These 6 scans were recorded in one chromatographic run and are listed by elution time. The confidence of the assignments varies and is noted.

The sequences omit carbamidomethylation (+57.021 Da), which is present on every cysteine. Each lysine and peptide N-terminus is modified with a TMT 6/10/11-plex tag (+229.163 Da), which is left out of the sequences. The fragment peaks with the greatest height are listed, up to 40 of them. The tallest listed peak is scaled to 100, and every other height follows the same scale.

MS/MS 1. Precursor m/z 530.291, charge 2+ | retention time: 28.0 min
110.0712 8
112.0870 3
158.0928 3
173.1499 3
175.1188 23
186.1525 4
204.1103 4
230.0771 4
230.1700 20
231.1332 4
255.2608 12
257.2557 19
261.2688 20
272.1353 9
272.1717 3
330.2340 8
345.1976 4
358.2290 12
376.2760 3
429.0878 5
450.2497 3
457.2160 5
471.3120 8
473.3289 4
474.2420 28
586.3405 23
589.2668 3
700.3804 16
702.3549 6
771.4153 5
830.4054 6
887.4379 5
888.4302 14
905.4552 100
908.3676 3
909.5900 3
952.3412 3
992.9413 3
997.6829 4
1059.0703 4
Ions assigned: 112.0870 -> Imm-R-NH3; 158.0928 -> y_1-NH3; 175.1188 -> y_1; 230.1700 -> tag ion; 272.1353 -> y_2-NH3; 330.2340 -> a_1; 358.2290 -> b_1; 457.2160 -> y_4-NH3; 471.3120 -> b_2; 474.2420 -> y_4; 586.3405 -> b_3; 589.2668 -> y_5; 700.3804 -> b_4; 702.3549 -> y_6; 771.4153 -> b_5
Possible peptides: {"QIDNANR": 0.85}
Protein's organism: Mytilus galloprovincialis

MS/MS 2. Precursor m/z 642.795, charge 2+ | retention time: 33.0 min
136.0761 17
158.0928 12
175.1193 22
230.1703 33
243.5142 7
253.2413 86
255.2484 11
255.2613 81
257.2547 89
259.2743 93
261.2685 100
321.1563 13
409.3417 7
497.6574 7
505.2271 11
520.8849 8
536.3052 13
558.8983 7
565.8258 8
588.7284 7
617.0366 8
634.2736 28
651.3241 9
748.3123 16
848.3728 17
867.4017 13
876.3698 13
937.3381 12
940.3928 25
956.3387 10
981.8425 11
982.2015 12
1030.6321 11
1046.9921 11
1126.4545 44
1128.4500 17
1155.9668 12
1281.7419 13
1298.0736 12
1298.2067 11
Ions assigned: 136.0761 -> Imm-Y; 158.0928 -> y_1-NH3; 175.1193 -> y_1; 230.1703 -> tag ion; 321.1563 -> y_2-NH3; 505.2271 -> b_2; 634.2736 -> b_3; 651.3241 -> y_5; 748.3123 -> b_4; 848.3728 -> a_5; 876.3698 -> b_5; 940.3928 -> y_7
Possible peptides: {"DCENQAYR": 0.90}
Protein's organism: Mytilus galloprovincialis

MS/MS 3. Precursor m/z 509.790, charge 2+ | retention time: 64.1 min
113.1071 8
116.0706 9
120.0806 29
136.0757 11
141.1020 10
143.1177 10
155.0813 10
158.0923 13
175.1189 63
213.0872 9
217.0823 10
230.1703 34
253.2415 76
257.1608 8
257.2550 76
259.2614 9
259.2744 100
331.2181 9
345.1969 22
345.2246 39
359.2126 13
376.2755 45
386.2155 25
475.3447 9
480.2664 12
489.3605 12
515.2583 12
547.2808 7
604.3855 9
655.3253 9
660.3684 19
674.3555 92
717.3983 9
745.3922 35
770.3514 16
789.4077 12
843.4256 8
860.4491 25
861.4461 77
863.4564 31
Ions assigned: 158.0923 -> y_1-NH3; 175.1189 -> y_1; 230.1703 -> tag ion; 257.1608 -> y_2-NH3; 331.2181 -> a_1; 345.2246 -> y_3; 359.2126 -> b_1; 547.2808 -> y_5; 660.3684 -> y_6; 674.3555 -> b_4; 717.3983 -> a_5; 745.3922 -> b_5
Possible peptides: {"ELSDAVR": 0.80}

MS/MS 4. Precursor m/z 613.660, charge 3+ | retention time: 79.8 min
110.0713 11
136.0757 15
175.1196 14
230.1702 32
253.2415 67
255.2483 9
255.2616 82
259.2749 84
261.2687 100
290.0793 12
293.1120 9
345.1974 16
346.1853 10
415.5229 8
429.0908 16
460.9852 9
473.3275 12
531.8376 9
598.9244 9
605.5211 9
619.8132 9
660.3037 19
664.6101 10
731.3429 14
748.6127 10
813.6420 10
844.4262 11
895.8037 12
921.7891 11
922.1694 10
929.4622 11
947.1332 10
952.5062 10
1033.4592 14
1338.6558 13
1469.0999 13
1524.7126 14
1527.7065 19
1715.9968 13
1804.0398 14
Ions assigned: 136.0757 -> Imm-Y; 175.1196 -> y_1; 230.1702 -> tag ion; 345.1974 -> b_1; 346.1853 -> y_3; 660.3037 -> b_4; 731.3429 -> b_5; 844.4262 -> b_6
Possible peptides: {"DAEDAIKYENGR": 0.90}
Protein's organism: Mytilus galloprovincialis

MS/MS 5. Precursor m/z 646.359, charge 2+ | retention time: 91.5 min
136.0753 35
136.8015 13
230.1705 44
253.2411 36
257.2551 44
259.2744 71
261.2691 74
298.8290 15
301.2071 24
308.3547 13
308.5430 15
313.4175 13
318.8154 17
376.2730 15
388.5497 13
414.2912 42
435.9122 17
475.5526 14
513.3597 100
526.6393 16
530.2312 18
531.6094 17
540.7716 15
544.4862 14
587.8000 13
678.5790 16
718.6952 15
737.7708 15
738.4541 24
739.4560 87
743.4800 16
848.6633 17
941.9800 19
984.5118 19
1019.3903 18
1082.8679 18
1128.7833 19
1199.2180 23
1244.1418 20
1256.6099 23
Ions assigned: no ion series assigned
Possible peptides: none found

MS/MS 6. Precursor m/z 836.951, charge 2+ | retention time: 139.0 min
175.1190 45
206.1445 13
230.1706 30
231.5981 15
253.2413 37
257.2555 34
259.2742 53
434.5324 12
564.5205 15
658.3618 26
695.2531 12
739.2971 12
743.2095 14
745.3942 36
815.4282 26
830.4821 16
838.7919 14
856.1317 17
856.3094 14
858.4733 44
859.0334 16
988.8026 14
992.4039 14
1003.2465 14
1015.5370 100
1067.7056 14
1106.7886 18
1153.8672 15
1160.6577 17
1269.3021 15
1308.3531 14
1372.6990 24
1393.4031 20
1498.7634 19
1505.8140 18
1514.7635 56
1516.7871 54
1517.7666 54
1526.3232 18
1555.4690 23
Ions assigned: 175.1190 -> y_1; 230.1706 -> tag ion; 658.3618 -> b_4; 745.3942 -> b_5; 815.4282 -> y_7; 830.4821 -> a_6; 858.4733 -> b_6; 1015.5370 -> y_9; 1372.6990 -> y_12
Possible peptides: {"ALEDSIPVSELDR": 0.75}

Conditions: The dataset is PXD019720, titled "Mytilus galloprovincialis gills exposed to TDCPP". Sample organism: Mytilus galloprovincialis. Digestion was done with trypsin. Instrument = LTQ Orbitrap Elite.